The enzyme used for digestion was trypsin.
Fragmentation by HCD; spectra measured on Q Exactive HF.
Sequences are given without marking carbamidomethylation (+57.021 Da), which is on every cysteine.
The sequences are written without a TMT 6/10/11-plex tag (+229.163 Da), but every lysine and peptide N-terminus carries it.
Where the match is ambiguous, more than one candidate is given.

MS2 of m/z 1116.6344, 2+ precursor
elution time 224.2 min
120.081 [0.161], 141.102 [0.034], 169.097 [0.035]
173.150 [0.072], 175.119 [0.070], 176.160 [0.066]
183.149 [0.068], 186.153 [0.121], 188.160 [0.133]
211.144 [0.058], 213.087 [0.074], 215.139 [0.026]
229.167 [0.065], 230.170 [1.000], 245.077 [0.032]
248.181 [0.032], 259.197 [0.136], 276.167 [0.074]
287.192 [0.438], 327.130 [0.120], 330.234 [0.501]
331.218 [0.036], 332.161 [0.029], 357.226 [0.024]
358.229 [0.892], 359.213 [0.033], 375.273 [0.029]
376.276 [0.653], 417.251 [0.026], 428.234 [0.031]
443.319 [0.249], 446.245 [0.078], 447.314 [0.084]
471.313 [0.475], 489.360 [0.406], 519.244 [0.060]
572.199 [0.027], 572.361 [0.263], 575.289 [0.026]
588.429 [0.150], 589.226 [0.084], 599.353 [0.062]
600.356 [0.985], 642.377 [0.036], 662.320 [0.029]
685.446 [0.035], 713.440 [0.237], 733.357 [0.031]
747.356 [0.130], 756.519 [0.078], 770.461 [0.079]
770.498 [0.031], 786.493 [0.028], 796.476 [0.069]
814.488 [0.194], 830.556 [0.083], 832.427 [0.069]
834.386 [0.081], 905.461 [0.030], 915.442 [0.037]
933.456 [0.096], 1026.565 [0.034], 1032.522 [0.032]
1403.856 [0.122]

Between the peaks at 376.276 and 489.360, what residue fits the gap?
The interval measures 113.084 and matches leucine or isoleucine (L/I), residue mass 113.084.

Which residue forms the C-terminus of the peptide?
Lysine, i.e. K.

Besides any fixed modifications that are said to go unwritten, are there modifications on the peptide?
Modifications to report: none.

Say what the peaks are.
- y1, 376.276
- y2, 489.360
- y3, 588.429
- y5, 830.556
- b1, 287.192
- b2, 358.229
- b3, 471.313
- b4, 600.356
- b5, 713.440
- b6, 814.488
- b8, 1026.565
- b6-18, 796.476
- a1, 259.197
- a2, 330.234
- a3, 443.319
- a4, 572.361
- a5, 685.446
- a6, 786.493
- int. PD, 213.087
- int. LT, 215.139
- int. DE, 245.077
- int. PDN, 327.130
- int. PDNFD, 589.226
- immonium F, 120.081
- tag ion, 230.170

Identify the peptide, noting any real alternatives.
GAIELTPDNFDELVLK
Confidence: 0.99

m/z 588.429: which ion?
m/z 588.429 is labelled y3, which refers to the last 3 residues (VLK), charge 1+.

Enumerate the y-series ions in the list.
y1, y2, y3 and y5.